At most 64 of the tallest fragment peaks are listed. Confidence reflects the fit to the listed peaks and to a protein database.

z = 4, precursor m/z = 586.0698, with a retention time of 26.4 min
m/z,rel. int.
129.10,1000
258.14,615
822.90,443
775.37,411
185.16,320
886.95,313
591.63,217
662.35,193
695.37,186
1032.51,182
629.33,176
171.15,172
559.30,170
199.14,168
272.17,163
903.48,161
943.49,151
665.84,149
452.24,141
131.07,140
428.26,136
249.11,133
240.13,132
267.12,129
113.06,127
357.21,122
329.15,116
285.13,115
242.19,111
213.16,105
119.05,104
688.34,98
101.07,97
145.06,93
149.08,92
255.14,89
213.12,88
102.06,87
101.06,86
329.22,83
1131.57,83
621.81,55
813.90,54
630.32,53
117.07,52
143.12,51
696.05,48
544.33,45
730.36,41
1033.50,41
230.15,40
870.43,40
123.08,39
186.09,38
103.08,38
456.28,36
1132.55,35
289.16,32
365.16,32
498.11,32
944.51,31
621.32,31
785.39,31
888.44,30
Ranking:
1. SGLVVLKGQEAQVEKSEMGVPR [almost certain]
Theoretical neutral mass: 2340.2471 Da
Precursor error: +1.3 ppm
Precursor neutral mass: 2340.250 Da
Marked peaks: 101.07 (immonium Q) | 102.06 (immonium E) | 117.07 (a2) | 145.06 (b2) | 171.15 (int(VV-CO)) | 185.16 (int(LV-CO)) | 186.09 (int(GQ)) | 199.14 (int(VV)) | 213.16 (int(LV)) | 230.15 (a3) | 240.13 (b3-H2O) | 242.19 (int(LK)) | 255.14 (y2-NH3) | 258.14 (b3) | 272.17 (y2) | 329.22 (a4) | 357.21 (b4) | 428.26 (y4) | 452.24 (y8++) | 456.28 (b5) | 559.30 (y5) | 591.63 (y16+++) | 621.32 (y11-H2O++) | 621.81 (y11-NH3++) | 629.33 (y17+++) | 630.32 (y11++) | 662.35 (y18+++) | 665.84 (y12++) | 688.34 (y6) | 695.37 (y19+++) | 730.36 (y13++) | 775.37 (y7) | 785.39 (y14-H2O++) | 813.90 (y15-H2O++) | 822.90 (y15++) | 886.95 (y16++) | 903.48 (y8) | 943.49 (y17++) | 1032.51 (y9) | 1131.57 (y10)

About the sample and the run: The sample is from Homo sapiens. Sample details: material: ejaculated spermatozoa. Peptides were generated by digestion with trypsin. Tandem mass spectra were obtained by HCD.